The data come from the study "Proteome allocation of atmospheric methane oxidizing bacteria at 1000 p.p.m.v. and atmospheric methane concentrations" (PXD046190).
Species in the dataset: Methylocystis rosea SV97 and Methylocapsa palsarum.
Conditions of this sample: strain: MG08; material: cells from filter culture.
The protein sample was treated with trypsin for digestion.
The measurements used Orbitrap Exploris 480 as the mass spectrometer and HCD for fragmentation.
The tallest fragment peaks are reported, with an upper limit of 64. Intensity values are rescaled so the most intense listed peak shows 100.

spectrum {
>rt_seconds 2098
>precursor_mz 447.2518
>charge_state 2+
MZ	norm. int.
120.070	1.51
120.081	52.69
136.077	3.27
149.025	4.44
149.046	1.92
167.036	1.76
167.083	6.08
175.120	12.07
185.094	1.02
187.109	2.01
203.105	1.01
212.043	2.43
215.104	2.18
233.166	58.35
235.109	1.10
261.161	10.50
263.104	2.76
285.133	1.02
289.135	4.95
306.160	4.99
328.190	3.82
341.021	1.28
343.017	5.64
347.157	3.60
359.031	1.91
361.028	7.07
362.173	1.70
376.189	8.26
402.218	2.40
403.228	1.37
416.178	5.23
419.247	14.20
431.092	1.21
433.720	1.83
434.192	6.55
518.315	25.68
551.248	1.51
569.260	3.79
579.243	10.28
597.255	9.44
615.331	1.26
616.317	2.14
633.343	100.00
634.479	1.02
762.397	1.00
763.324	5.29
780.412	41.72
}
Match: LFDVLMR
Match confidence: 99%
Modified residues: none | Chemical formula: C41H68N10O10S | Precursor error: +5.6 ppm | Intensity explained: 79% | Cleavages seen: 6 of 6 | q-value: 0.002 | Protein match: Regulatory protein, tetR family (SAMN05444581_10730, A0A1I3Z2I8) | Stretches of unproven order: none
Peak assignments: {"immonium F": 120.081, "y1+": 175.120, "int DV-CO": 187.109, "int DV": 215.104, "a2+": 233.166, "int FD-CO": 235.109, "b2+": 261.161, "int FD": 263.104, "y2-NH3+": 289.135, "y2+": 306.160, "int DVL": 328.190, "int FDV": 362.173, "b3+": 376.189, "y3-NH3+": 402.218, "y3+": 419.247, "y4+": 518.315, "y5-H2O+": 615.331, "y5-NH3+": 616.317, "y5+": 633.343, "y6-H2O+": 762.397, "y6+": 780.412}